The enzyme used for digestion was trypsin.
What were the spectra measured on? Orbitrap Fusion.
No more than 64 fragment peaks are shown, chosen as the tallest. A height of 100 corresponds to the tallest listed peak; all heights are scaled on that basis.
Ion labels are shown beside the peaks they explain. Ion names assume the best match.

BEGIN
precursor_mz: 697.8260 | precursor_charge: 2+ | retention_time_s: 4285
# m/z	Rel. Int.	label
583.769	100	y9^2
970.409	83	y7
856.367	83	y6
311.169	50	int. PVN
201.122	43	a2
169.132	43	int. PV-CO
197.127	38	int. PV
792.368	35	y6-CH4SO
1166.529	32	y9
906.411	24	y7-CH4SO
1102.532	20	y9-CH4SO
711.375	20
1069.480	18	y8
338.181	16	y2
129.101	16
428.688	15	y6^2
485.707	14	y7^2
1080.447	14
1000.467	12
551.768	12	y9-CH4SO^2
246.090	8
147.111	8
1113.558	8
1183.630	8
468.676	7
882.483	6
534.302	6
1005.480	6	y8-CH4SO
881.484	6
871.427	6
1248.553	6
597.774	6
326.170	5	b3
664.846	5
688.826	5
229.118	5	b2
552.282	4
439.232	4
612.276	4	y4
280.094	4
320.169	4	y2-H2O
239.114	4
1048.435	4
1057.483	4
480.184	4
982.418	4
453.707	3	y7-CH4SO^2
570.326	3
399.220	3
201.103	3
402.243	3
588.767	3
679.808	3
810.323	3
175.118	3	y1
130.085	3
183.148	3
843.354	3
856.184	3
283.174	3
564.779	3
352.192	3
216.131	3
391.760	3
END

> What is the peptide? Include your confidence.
{"DIPVNPM(ox)C(cm)IYR": "very high, 99%"}